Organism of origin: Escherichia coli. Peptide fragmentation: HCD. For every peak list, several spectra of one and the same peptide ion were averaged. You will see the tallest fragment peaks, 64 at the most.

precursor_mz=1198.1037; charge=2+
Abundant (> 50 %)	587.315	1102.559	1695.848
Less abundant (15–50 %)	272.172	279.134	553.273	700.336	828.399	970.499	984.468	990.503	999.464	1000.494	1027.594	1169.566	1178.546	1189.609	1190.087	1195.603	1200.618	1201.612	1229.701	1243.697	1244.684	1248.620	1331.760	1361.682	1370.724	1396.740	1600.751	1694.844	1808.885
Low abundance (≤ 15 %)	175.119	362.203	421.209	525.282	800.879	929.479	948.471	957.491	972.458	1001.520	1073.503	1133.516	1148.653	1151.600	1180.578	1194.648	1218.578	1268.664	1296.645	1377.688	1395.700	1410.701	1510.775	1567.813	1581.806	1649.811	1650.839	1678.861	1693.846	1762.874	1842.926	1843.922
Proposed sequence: SQTVHFQGNPVTVANS(fo)IPQAGSK - confident, 99%
Mods: formylation on S16
Chemical formula: C103H163N31O35
Calculated mass: 2394.1928 Da
Matched intensity: 44%
Bonds covered: 13 of 22
Protein: Thiol peroxidase (tpx, P0A862)
Location: 2-24
Stretches of unproven order: S1-V4, P10-V11, N15-S16, P18-Q19, A20-K23
Peak assignments:
y6 587.315
b16 1695.848
y10 1000.494
b9 999.464
y14 1396.740
b5 553.273
y19++ 990.503
y12 isotope 1201.612
b11 1195.603
b6 700.336
b11-NH3 1178.546
b7 828.399
y12 1200.618
parent-NH3++ 1189.609
b17 1808.885
y4 362.203
y16 1567.813
b13 1395.700
y9 929.479
y18 isotope 1843.922
b13-H2O 1377.688
y18 1842.926
b12 1296.645
y15 1510.775
y17-NH3 1678.861
a5 525.282